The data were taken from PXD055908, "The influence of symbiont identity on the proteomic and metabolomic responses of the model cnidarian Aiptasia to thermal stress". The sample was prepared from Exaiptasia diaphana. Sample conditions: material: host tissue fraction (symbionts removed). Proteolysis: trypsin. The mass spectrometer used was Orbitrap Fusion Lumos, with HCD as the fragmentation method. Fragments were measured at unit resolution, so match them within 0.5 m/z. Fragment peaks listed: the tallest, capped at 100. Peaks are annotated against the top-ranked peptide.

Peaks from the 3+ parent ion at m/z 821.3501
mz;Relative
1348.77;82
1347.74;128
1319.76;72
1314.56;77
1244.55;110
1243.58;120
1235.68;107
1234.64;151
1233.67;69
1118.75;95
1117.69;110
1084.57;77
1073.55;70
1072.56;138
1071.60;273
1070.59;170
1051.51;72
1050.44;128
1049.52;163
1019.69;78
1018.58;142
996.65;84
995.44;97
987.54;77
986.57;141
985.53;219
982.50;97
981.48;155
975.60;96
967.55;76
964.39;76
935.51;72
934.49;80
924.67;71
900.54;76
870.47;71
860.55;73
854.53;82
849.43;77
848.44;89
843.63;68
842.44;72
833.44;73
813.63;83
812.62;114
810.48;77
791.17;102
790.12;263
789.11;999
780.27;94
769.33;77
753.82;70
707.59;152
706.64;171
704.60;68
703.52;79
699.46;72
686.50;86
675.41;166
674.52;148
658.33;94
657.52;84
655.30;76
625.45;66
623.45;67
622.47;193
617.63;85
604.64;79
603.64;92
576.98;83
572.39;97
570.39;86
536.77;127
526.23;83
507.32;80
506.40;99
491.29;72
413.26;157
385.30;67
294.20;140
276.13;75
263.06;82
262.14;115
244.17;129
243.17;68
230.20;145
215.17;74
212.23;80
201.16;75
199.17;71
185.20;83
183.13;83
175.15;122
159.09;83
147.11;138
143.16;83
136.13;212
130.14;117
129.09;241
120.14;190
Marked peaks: {"imm(Y)": 136.13, "b9++": 622.47, "imm(F)": 120.14, "y8+": 1049.52, "b7+": 981.48, "y2-H2O+": 244.17, "y8+ M+1": 1050.44, "y1+": 175.15, "b9+": 1243.58, "y2+": 262.14, "b9+ M+1": 1244.55, "b7+ M+1": 982.50, "y4+": 572.39, "b6-H2O+": 848.44, "y7+": 934.49, "b10+": 1314.56, "b7-NH3+": 964.39, "y6+": 833.44, "b7++": 491.29}
Match: [+57.0215]-NPYRDYDFDAVDTNM[+15.9949]FYSR
Reliability: 0.55
Other candidates: NPYRD[+57.0215]YDFDAVDTNM[+15.9949]FYSR (0.10)
Localization is not certain.
Precursor neutral mass: 2461.028 Da